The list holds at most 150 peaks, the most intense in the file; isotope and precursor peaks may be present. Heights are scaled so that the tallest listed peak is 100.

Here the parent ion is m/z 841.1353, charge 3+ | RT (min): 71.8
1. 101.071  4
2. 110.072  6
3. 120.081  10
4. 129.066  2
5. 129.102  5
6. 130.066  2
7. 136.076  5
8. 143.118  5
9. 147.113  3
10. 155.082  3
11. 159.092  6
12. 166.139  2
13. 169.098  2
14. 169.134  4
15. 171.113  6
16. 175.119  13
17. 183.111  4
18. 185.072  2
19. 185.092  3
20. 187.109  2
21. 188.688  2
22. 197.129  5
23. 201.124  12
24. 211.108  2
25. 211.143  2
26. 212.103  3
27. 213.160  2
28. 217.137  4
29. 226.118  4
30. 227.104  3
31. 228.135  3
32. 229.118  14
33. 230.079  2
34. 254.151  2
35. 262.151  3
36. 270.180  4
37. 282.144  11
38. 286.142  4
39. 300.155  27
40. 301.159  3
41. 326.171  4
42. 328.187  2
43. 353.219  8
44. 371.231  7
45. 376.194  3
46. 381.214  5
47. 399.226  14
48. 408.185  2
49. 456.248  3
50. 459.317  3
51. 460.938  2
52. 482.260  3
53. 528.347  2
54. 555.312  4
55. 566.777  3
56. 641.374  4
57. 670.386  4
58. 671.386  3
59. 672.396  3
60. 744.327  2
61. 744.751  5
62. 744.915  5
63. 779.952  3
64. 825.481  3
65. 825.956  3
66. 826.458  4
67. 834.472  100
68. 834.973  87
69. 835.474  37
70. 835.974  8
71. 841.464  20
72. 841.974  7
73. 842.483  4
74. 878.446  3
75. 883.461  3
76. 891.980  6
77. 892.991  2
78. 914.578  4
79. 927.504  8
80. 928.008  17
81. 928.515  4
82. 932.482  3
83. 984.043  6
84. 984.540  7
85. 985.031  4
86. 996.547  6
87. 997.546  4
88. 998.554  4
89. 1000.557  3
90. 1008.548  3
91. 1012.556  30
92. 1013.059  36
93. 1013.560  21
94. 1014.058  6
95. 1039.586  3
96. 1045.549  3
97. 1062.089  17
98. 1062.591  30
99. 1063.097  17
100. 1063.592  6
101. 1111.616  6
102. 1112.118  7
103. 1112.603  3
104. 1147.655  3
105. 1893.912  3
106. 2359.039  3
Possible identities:
1. EVAVVGIADPQWGERPFALLVVR 0.90
Theoretical neutral mass: 2520.3853 Da
Precursor mass error: -0.5 ppm
Bond coverage: 10 of 22
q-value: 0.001
Neutral mass: 2520.384 Da
Stretches of unproven order: E1-V2, P10-R15, P16-V22
Labelled peaks: y14++ 834.472, y14++ 13C 834.973, y14++ 13C2 835.474, y18++ 13C 1013.059, y19++ 13C 1062.591, y18++ 1012.556, b3+ 300.155, y18++ 13C2 1013.560, y19++ 13C2 1063.097, y19++ 1062.089, b2+ 229.118, b4+ 399.226, y1+ 175.119, a2+ 201.124, b3-H2O+ 282.144, imm(F) 120.081, y14++ 13C3 835.974, y16++ 927.504, y17++ 13C 984.540, y20++ 13C 1112.118, a4+ 371.231, internal VA 171.113, imm(W) 159.092, y17++ 984.043, y20++ 1111.616, y18++ 13C3 1014.058, y15++ 891.980, y19++ 13C3 1063.592, internal VA-CO 143.118, b4-H2O+ 381.214, b6+ 555.312, y8+ 914.578, internal VAV 270.180, internal PQ 226.118, imm(Q) 101.071, y14-NH3++ 13C 826.458, y14-NH3++ 825.956, b3+ 13C 301.159, b2-H2O+ 211.108, internal LV 213.160

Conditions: Digest: trypsin.